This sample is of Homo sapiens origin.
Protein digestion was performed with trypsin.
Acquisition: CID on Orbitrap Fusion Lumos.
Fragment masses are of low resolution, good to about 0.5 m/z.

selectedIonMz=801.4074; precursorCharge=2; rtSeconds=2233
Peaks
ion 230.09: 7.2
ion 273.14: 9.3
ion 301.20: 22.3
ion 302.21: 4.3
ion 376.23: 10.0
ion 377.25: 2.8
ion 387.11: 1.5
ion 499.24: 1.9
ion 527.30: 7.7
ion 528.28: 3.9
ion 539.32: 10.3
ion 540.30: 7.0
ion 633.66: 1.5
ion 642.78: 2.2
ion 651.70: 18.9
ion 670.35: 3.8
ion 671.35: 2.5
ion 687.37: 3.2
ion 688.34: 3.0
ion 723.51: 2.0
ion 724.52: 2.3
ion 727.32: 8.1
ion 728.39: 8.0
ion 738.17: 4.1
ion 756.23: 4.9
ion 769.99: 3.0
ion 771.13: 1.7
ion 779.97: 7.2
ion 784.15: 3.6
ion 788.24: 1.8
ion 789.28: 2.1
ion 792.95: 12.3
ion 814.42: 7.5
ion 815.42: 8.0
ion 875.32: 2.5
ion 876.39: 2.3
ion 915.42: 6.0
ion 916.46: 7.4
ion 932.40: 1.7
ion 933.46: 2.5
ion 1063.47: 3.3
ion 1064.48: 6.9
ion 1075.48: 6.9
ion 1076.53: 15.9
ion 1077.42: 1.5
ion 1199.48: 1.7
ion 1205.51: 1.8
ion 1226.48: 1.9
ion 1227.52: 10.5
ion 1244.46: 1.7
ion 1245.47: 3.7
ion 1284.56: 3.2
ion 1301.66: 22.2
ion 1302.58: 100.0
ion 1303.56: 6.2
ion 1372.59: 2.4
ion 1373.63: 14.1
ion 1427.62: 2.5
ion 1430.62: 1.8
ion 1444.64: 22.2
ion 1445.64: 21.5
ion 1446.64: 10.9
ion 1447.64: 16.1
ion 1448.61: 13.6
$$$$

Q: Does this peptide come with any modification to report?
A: Yes. Modification list: a TMT 6/10/11-plex tag on the N-terminus, carbamidomethylation on C4 and a TMT 6/10/11-plex tag on K10.

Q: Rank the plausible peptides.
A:
* (+229.16)-APEC(+57.02)TSGMYK(+229.16) (confident)

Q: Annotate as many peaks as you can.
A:
a1	273.14
b1	301.20
y1	376.23
y1 isotope	377.25
b3	527.30
y2	539.32
y9 2+	651.70
y3	670.35
b4	687.37
y4	727.32
y5	814.42
b6	875.32
y6	915.42
b7	932.40
b8	1063.47
y7	1075.48
b9	1226.48
y9-NH3	1284.56
y9	1301.66

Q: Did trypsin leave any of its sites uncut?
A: The peptide contains none.

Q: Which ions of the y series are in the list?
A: y1, y2, y3, y4, y5, y6, y7 and y9.